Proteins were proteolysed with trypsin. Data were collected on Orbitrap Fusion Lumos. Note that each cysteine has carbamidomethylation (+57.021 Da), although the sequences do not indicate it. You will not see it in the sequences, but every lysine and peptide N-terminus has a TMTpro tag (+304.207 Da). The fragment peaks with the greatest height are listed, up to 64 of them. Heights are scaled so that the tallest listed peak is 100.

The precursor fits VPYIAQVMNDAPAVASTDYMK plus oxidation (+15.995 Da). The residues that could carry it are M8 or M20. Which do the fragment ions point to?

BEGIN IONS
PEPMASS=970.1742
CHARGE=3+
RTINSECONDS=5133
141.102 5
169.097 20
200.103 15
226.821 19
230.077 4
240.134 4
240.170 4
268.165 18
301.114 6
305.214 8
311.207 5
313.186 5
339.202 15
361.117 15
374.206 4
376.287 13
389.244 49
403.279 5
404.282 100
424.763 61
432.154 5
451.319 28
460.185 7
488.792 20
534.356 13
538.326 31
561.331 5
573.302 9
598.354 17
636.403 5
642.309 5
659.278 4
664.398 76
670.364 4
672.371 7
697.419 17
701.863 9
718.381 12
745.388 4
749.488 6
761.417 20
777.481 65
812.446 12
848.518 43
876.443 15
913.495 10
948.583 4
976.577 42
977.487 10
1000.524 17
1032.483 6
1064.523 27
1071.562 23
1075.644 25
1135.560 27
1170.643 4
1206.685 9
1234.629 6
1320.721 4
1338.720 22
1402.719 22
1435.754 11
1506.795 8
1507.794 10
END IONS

A fit to y6 at 1064.523, y7 at 1135.560 and y10 at 1402.719 is obtained with M20 and not with M8. M20 is the site: VPYIAQVMNDAPAVASTDYM(ox)K.

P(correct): 0.99
Peak annotations: internal AP-CO = 141.102 | internal AP = 169.097 | internal AQ = 200.103 | internal ND = 230.077 | internal APA = 240.134 | internal PAV = 268.165 | internal NDA = 301.114 | intact tag = 305.214 | internal IAQ = 313.186 | internal APAV = 339.202 | internal MND = 361.117 | internal PYI = 374.206 | a1 = 376.287 | b1 = 404.282 | internal MNDA = 432.154 | y1 = 451.319 | internal VMND = 460.185 | y2-CH4SO = 534.356 | internal PYIAQ = 573.302 | y2 = 598.354 | a3 = 636.403 | b3 = 664.398 | internal PYIAQV = 672.371 | y3-CH4SO = 697.419 | y10(2+) = 701.863 | a4 = 749.488 | y3 = 761.417 | b4 = 777.481 | y4-CH4SO = 812.446 | b5 = 848.518 | y4 = 876.443 | y5-CH4SO = 913.495 | a6 = 948.583 | b6 = 976.577 | y5 = 977.487 | y6-CH4SO = 1000.524 | y6 = 1064.523 | y7-CH4SO = 1071.562 | b7 = 1075.644 | y7 = 1135.560 | b8 = 1206.685 | y8 = 1234.629 | b9 = 1320.721 | y10-CH4SO = 1338.720 | y10 = 1402.719 | b10 = 1435.754 | b11 = 1506.795 | b11 isotope = 1507.794